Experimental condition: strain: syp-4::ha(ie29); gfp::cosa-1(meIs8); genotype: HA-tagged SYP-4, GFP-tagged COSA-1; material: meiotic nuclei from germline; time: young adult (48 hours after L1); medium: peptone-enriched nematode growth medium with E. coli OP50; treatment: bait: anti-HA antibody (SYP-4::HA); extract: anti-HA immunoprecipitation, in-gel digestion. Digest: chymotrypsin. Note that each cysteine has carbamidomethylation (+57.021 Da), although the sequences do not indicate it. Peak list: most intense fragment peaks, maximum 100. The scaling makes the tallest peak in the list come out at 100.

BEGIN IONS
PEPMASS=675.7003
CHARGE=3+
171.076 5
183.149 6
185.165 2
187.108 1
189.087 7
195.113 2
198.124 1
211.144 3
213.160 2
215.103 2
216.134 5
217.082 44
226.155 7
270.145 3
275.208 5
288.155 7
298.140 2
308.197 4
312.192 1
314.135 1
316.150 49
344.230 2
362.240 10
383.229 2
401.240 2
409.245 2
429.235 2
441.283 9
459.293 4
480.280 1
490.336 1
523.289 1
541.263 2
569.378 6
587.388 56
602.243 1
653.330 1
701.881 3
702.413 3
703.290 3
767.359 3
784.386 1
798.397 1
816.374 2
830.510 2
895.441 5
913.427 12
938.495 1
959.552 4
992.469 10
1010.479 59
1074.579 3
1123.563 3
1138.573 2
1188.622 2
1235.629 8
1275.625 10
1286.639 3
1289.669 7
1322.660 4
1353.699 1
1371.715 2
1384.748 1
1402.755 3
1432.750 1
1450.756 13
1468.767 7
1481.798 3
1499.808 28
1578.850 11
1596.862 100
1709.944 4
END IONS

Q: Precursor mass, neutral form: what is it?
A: Computed: 2024.079 Da. Method: (m/z − 1.00728) × 3.

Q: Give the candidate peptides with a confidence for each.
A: TDVLPPLTNDEKDPKSKK
Probability correct: 99%

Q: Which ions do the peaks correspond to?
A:
mz,ion
1596.862,y14
587.388,y5
316.150,b3
217.082,b2
1499.808,y13
1578.850,y14-H2O
362.240,y3
441.283,internal PKSK
226.155,internal PK
189.087,a2
288.155,a3
1289.669,y11
569.378,y5-H2O
183.149,internal LP-CO
216.134,internal KS
275.208,y2
959.552,y8
1709.944,y15
308.197,internal LPP
1481.798,y13-H2O
211.144,internal LP
1402.755,y12
702.413,y6
1074.579,y9
701.881,y12++
1188.622,y10
185.165,internal VL-CO
215.103,internal DV
429.235,b4
401.240,a4
344.230,y3-H2O
409.245,internal PPLT
541.263,internal PLTND
213.160,internal VL
830.510,y7
195.113,internal PP
298.140,b3-H2O
187.108,internal DV-CO
312.192,internal PLT
198.124,internal KS-H2O
523.289,internal PPLTN
1384.748,y12-H2O
490.336,y4
480.280,y8++

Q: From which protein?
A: Elongation factor Tu, mitochondrial (tufm-1, G5ECM6), residues 435 to 452; it is shared, with other genes numbering 1.